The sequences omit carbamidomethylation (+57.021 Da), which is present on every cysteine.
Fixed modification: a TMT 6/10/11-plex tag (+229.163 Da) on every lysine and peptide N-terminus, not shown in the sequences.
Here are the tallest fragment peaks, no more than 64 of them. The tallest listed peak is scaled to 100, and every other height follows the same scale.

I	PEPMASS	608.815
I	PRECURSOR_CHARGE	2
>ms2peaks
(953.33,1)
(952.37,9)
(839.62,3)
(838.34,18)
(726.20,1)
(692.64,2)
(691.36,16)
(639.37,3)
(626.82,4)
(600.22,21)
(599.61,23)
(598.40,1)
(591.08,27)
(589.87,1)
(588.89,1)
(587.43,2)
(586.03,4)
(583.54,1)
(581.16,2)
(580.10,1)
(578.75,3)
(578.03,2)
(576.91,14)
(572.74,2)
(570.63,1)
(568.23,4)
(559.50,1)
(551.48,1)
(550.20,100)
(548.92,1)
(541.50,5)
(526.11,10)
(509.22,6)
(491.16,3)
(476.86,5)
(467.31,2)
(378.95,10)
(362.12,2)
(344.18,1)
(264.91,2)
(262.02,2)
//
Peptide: NFSLFNM[+15.9949]V, 0.99
Cleavages seen: 5 of 7
Observed mass: 1215.615 Da
Order not shown by the fragments: N1-F2, M7-V8
Fragment assignments:
m/z 264.91: y2
m/z 362.12: y3-NH3
m/z 378.95: y3
m/z 491.16: b2
m/z 509.22: y4-NH3
m/z 526.11: y4
m/z 550.20: a3
m/z 599.61: prec-H2O(2+)
m/z 639.37: y5
m/z 691.36: b4
m/z 838.34: b5
m/z 952.37: b6
m/z 953.33: b6+i

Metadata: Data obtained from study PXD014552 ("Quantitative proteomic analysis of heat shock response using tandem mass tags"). The sample originates from Saccharomyces cerevisiae. Yeast proteome changes during the heat shock response were quantified with TMT 2-plex labelling to assess the precision of peptide-level quantitation using multinotch MS3. Each labelled mix combines two conditions, was fractionated by basic-pH reversed-phase chromatography, and was analysed as a series of fractions; three such experiments were run. Sample details: run type: fraction series; method: TMT 2-plex, multinotch SPS-MS3, Orbitrap Fusion; fraction: fraction 6. MS2 resolution: low (0.5 m/z tolerance).